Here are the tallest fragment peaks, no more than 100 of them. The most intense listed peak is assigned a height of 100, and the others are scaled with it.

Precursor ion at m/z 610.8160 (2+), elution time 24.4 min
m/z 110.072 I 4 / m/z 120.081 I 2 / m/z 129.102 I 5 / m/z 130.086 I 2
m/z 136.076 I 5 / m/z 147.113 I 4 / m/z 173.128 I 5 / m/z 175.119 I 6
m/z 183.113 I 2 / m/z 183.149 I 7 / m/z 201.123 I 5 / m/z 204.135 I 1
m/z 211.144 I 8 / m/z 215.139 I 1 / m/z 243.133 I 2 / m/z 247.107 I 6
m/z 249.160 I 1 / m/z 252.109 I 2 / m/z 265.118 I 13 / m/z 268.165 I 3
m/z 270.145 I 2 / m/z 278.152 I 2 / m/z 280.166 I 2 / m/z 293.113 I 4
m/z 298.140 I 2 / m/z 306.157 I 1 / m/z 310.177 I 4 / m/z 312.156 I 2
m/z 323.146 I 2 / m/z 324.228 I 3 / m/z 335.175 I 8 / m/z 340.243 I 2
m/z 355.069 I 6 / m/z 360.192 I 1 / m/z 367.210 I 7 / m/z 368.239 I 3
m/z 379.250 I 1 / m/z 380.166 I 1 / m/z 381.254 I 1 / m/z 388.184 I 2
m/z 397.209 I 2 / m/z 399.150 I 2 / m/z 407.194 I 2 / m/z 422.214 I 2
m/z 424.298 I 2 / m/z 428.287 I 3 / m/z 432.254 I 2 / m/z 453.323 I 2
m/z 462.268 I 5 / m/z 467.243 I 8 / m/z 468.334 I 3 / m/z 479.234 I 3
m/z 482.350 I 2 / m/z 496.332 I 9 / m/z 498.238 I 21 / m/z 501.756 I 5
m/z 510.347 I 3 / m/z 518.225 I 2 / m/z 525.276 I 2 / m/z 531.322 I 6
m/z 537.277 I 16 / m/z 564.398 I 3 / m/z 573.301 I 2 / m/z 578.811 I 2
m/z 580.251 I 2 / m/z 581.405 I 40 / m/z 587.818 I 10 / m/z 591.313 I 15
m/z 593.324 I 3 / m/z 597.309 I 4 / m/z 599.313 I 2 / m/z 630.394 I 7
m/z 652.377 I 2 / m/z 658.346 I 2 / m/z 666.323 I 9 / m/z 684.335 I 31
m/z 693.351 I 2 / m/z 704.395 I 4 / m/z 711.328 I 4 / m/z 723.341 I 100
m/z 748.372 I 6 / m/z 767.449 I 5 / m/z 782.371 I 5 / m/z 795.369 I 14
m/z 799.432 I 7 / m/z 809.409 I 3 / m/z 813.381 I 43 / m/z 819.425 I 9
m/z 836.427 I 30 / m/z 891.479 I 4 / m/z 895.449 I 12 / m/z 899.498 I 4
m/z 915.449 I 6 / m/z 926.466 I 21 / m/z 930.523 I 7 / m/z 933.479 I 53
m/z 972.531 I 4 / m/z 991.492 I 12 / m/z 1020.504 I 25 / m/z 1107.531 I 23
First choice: LSSPIGEGAFSR
Certainty: confident, 99%
Calculated mass: 1219.6197 Da
Intensity explained: 35%
From protein: Protein kinase domain-containing protein (PPAR00522_LOCUS12463, A0A7S0V3Z1)
Position in protein: 95-106
Precursor neutral mass: 1219.617 Da
What each peak is: 175.119 -> y1 | 537.277 -> y5 | 666.323 -> y6 | 723.341 -> y7 | 836.427 -> y8 | 933.479 -> y9 | 467.243 -> y9^2 | 1020.504 -> y10 | 201.123 -> b2 | 501.756 -> y10-H2O^2 | 183.113 -> b2-H2O | 270.145 -> b3-H2O | 173.128 -> a2 | 268.165 -> PIG internal | 397.209 -> PIGE internal | 120.081 -> imm. F

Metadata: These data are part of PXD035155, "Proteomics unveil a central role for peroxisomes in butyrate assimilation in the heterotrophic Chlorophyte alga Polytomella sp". Species: Polytomella sp. SAG 198.80. Recorded for this sample: strain: SAG 198.80; material: cells; medium: HBP medium with butyrate (1 gC/L); time: exponential growth phase. The peptides result from digestion with trypsin. The instrument was Q Exactive HF.